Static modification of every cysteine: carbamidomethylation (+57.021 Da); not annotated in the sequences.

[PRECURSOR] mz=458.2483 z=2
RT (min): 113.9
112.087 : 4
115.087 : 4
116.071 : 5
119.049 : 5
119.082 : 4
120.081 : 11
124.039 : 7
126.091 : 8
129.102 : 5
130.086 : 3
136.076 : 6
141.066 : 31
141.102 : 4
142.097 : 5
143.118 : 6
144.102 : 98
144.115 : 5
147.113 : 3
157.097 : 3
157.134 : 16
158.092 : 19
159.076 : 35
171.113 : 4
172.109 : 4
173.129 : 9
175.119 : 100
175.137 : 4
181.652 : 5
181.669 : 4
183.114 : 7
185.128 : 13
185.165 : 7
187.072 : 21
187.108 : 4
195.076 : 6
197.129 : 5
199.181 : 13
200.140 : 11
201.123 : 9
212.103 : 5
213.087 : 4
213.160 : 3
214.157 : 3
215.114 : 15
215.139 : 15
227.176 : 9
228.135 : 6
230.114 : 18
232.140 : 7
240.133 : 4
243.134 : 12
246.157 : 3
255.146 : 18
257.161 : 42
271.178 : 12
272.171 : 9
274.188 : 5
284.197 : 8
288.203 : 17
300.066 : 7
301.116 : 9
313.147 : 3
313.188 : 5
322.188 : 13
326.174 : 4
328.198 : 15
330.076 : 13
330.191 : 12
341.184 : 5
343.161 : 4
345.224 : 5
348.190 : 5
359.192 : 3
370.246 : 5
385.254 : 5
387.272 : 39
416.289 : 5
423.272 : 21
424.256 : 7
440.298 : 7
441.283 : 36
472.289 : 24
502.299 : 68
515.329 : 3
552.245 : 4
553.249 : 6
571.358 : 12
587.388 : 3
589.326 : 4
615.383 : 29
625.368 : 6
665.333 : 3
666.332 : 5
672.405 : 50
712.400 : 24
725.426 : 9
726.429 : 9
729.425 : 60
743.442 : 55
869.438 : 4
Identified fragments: {"175.119": "y1", "288.203": "y2", "387.272": "y3", "502.299": "y4", "615.383": "y5", "729.425": "y6", "187.072": "b2", "301.116": "b3", "158.092": "y1-NH3", "271.178": "y2-NH3", "370.246": "y3-NH3", "712.400": "y6-NH3", "159.076": "a2", "343.161": "internal-NLD", "112.087": "Imm-R-NH3"}
Peptide call: GENLDVIR (high)
Elemental formula: C38H66N12O14
Calculated monoisotopic mass: 914.4821 Da
Precursor mass error: -0.1 ppm
Share of listed intensity explained: 33%
Precursor neutral mass: 914.482 Da

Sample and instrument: Organism: Mycobacterium tuberculosis H37Rv. Cleaved with trypsin. MS/MS acquired on Orbitrap Eclipse.